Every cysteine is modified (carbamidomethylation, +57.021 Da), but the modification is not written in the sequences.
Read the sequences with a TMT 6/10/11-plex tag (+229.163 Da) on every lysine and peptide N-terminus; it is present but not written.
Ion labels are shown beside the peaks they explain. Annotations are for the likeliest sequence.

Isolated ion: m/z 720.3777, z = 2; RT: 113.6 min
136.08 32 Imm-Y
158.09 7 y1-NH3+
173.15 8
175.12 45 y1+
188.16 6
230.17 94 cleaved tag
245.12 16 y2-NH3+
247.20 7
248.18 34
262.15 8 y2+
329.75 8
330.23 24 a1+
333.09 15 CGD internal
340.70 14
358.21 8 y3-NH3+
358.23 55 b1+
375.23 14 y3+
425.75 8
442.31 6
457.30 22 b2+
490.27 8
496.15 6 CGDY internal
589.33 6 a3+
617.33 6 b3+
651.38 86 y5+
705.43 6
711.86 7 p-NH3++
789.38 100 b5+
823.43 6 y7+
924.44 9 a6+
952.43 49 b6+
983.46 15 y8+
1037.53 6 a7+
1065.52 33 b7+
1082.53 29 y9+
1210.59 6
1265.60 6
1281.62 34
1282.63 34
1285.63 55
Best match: QVCGDYLLSR
Estimated probability: 0.99
Chemical formula: C59[13C]4H103N16[15N]O19S; Monoisotopic mass: 1438.7441 Da; Precursor error: -2.3 ppm; Intensity explained: 74%; Backbone bonds with an ion: 8 of 9; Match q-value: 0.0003; Organism: Homo sapiens; Observed mass: 1438.741 Da; Residues whose order the peaks leave open: G4-D5

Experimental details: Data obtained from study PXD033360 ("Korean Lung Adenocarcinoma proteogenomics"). The sample analysed here came from Homo sapiens. The sample: material: lung tissue; clinical group: never-smoker lung adenocarcinoma without EGFR or ALK alteration; extract: tryptic peptides, high-pH reversed-phase fraction, global proteome; fraction: 12. Protein digestion was performed with trypsin. Mass spectrometer Q Exactive, fragmentation HCD.